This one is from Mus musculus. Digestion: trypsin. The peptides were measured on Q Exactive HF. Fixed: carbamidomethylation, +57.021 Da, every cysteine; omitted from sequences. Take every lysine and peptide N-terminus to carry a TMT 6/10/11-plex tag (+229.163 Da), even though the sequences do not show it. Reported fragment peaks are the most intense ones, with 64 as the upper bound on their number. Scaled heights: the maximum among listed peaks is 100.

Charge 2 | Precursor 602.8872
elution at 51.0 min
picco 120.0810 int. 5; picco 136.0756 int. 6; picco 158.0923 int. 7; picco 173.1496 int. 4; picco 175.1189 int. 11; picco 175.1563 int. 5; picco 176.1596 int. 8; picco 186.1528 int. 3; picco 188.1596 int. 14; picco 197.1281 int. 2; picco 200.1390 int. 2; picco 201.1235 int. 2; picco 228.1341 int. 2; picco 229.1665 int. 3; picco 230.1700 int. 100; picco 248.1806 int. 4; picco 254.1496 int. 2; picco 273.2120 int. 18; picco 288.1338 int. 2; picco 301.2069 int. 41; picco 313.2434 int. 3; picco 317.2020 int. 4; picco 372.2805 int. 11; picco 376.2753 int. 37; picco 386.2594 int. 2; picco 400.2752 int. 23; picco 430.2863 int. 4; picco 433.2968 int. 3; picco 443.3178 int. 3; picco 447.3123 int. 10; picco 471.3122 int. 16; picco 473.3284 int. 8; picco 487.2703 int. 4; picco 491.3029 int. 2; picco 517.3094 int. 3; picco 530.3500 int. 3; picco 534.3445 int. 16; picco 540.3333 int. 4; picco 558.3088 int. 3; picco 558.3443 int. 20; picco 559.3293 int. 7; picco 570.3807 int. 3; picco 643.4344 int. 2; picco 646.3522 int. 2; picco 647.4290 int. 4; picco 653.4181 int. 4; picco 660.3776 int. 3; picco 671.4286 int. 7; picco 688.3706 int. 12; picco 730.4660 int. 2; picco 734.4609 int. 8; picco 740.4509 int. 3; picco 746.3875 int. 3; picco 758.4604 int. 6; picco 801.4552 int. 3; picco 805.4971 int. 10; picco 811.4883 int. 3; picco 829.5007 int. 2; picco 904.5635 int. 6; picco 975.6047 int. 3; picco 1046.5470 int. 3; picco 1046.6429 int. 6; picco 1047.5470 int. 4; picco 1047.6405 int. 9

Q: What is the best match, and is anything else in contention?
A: AVASLSAK
Chance of being right: 99%

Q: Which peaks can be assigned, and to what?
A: int SL (201.1235); whole tag (230.1700); a1 (273.2120); b1 (301.2069); a2 (372.2805); y1 (376.2753); b2 (400.2752); y2-NH3 (430.2863); a3 (443.3178); y2 (447.3123); b3 (471.3122); a4 (530.3500); y3 (534.3445); b4-H2O (540.3333); b4 (558.3443); a5 (643.4344); y4 (647.4290); b5-H2O (653.4181); b5 (671.4286); a6 (730.4660); y5 (734.4609); b6-H2O (740.4509); b6 (758.4604); y6 (805.4971); b7-H2O (811.4883); b7 (829.5007); y7 (904.5635)

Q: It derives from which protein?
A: Nucleoprotein TPR (Tpr, F6ZDS4), residues 524 to 531.

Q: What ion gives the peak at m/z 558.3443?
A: Peak m/z 558.3443 -> b4: the first 4 residues (AVAS), charge 1+.

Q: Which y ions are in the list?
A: y1, y2, y3, y4, y5, y6 and y7.